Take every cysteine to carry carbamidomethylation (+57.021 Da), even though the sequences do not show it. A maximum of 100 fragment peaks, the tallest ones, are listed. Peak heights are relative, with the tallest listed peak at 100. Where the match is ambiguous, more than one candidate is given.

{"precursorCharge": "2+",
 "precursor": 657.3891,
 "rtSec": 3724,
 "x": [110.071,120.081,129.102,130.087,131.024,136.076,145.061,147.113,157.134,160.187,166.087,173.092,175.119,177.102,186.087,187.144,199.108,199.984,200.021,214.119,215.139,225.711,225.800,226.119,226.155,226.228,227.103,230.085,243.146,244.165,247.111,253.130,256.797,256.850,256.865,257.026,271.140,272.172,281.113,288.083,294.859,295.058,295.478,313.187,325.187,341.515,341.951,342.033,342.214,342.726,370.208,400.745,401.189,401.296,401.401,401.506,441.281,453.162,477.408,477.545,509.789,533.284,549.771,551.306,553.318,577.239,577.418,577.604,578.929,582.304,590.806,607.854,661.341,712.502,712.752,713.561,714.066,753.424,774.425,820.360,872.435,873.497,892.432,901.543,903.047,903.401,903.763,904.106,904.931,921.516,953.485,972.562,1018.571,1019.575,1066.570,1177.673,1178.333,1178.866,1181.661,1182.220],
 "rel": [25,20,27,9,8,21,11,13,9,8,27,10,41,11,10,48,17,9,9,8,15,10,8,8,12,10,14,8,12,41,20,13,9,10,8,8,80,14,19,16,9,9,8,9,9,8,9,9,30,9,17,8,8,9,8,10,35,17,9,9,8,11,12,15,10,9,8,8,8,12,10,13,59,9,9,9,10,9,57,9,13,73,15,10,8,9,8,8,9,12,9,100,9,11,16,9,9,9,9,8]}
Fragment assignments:
y1	175.119
y4	533.284
y6	661.341
y7	774.425
y8	873.497
y9	972.562
y10 2+	607.854
b2	342.214
b3	441.281
b2-NH3	325.187
int. LGAA	313.187
Call: VK(gg)VVLGAATWR
Estimated probability: 0.99
Not ruled out: none close
Modifications: a diglycine remnant of ubiquitin on K2
Formula: C60H100N18O15
Calculated monoisotopic mass: 1312.7616 Da
Intensity explained: 28%
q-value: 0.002
Protein: Elongation factor 3 (A0A0F7SH72)
Residues: 899-909
Taxon: Phaffia rhodozyma

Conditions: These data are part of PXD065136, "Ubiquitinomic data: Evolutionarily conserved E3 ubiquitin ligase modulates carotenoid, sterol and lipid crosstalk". Species sampled: Phaffia rhodozyma. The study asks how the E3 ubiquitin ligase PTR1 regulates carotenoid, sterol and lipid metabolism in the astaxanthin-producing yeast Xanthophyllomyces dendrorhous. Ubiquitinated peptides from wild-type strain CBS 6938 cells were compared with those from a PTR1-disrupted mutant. Experimental condition: strain: CBS 6938; material: cells; time: 12 h culture; extract: K-ε-GG ubiquitin remnant peptide enrichment. The proteins were cleaved with trypsin. MS instrument: Q Exactive HF-X | fragmentation: HCD.